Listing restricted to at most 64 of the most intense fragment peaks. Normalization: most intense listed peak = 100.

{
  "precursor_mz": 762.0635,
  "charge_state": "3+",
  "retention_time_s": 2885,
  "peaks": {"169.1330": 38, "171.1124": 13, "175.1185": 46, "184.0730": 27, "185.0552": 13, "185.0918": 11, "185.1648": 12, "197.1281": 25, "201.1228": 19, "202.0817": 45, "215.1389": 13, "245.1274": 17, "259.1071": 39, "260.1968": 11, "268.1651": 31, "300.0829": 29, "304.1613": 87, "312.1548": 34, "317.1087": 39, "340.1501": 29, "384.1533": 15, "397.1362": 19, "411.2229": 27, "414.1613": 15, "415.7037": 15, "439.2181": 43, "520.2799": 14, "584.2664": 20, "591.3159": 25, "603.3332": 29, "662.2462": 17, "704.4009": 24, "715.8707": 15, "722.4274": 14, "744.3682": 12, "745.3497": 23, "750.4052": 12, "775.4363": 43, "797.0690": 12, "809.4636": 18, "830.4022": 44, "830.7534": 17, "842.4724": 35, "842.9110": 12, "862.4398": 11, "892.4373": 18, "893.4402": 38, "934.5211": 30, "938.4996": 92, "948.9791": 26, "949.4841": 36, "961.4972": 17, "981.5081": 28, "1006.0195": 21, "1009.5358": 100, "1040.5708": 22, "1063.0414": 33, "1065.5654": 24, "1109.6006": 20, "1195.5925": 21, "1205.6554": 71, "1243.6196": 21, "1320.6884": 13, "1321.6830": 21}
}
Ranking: no confident match

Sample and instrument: The material is from Homo sapiens. Protein digestion was performed with trypsin. The fragmentation method was HCD, and the measurements were made on Orbitrap Fusion Lumos.